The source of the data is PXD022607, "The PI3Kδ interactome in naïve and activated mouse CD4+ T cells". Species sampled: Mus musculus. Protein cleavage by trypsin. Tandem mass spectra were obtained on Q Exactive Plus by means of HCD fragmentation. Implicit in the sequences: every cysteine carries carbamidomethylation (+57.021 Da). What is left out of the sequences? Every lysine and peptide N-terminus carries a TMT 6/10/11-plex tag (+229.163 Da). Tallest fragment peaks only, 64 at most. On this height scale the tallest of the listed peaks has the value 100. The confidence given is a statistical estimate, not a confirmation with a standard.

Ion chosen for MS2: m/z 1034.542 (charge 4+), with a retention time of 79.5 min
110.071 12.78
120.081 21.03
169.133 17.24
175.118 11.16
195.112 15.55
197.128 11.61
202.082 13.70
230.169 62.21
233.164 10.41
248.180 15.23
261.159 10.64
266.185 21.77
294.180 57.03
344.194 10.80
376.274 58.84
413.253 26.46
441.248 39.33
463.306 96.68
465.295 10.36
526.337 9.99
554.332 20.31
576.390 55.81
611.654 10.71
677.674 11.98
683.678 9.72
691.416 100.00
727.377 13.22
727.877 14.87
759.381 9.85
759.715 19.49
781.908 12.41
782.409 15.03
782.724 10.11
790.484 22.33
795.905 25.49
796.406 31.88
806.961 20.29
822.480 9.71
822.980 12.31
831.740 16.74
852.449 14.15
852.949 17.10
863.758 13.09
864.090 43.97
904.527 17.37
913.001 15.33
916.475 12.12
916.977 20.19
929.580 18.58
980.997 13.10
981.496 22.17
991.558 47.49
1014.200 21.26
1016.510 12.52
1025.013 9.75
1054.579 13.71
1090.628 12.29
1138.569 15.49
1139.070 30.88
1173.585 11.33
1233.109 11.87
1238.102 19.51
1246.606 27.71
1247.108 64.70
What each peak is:
immonium H: 110.071
immonium F: 120.081
internal PV-CO: 169.133
internal PP: 195.112
internal PV: 197.128
internal SN: 202.082
tag ion: 230.169
internal FL-CO: 233.164
internal FL: 261.159
internal PPV: 294.180
internal PVF: 344.194
y1: 376.274
internal PPVF: 441.248
y2: 463.306
b4^2: 465.295
internal PPVFL: 554.332
y3: 576.390
y4: 691.416
b8^2: 727.377
b8^2 iso1: 727.877
b15^3: 759.381
b15^3 iso1: 759.715
y5: 790.484
b9^2: 795.905
b9^2 iso1: 796.406
y13^2: 822.480
y13^2 iso1: 822.980
b10^2: 852.449
b10^2 iso1: 852.949
b18^3: 863.758
y6: 904.527
b11^2: 916.475
b11^2 iso1: 916.977
b4: 929.580
b12^2: 980.997
b12^2 iso1: 981.496
y7: 991.558
y8: 1090.628
b15^2: 1138.569
b15^2 iso1: 1139.070
b17-NH3^2: 1238.102
b17^2: 1246.606
b17^2 iso1: 1247.108
Best candidate: NIKDYCSNHLQESLDSEPPVFLVSNVDISK
Confidence: 99%
PTMs: only the fixed ones
Elemental formula: C174[13C]12H295N42[15N]3O58S
Calculated mass: 4134.1552 Da
Matched intensity: 78%
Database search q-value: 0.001
Source protein: T-cell-specific guanine nucleotide triphosphate-binding protein 1 (Tgtp1, Q62293)